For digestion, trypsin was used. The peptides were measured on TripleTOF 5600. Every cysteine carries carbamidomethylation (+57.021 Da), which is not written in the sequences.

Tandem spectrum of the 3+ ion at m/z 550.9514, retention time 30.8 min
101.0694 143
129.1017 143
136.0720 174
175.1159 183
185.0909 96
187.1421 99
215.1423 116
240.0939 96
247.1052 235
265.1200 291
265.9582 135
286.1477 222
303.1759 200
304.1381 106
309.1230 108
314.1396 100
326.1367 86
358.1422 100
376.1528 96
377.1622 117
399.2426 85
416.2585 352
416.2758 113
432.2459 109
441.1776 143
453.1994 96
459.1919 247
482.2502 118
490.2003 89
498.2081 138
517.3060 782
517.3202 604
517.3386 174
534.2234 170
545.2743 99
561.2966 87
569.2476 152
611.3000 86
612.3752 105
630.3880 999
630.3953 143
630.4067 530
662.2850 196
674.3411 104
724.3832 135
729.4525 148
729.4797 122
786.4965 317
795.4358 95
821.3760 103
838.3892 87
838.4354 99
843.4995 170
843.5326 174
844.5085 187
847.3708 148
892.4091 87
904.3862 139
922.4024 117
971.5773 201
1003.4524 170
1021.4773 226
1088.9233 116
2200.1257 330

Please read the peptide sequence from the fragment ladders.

Charge 3+ and m/z 550.9514 put the neutral mass of the precursor at 1649.832 Da.

With water plus a proton (19.018) as the starting point, the y ladder from the C-terminus reads:
y1 175.1159: +156.0981 = R
y2 303.1759: +128.0600 = Q
y3 416.2585: +113.0826 = L/I
y4 517.3060: +101.0475 = T
y5 630.3953: +113.0893 = L/I
y6 729.4525: +99.0572 = V
y? 843.4995: +114.0470 = maybe N, or G + G
y? 971.5773: +128.0778 = Q
From: last y ion; to: whole peptide (MH+); difference: 679.26 = a gap, left open

Take a proton (1.007) as the start and read the b series from the N-terminus:
b? 922.4024: +921.3951 = a gap, left open
b? 1021.4773: +99.0749 = V

Reading, N- to C-terminus: [gap 679.26]Q[gap 114.0470]VLTLQR (unresolved stretches are given as masses). Each L may be isoleucine.

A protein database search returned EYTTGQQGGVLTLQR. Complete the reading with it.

679.26 = EYTTGQ (calculated 679.281)
114.0470 = GG (calculated 114.043)
The whole peptide comes to 1649.837 Da, against 1649.832 measured.

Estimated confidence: 0.99
Assigned peaks:
mz,ion
517.3060,y4
416.2585,y3
786.4965,y7
265.1200,a2
1021.4773,b10
286.1477,y2-NH3
971.5773,y9
303.1759,y2
662.2850,b6-H2O
175.1159,y1
136.0720,immonium Y
534.2234,b5-H2O
843.4995,y8
1003.4524,b10-H2O
847.3708,b8-H2O
729.4525,y6
101.0694,immonium Q
630.3953,y5
904.3862,b9-H2O
922.4024,b9
612.3752,y5-H2O
545.2743,parent-NH3^3
376.1528,b3-H2O
399.2426,y3-NH3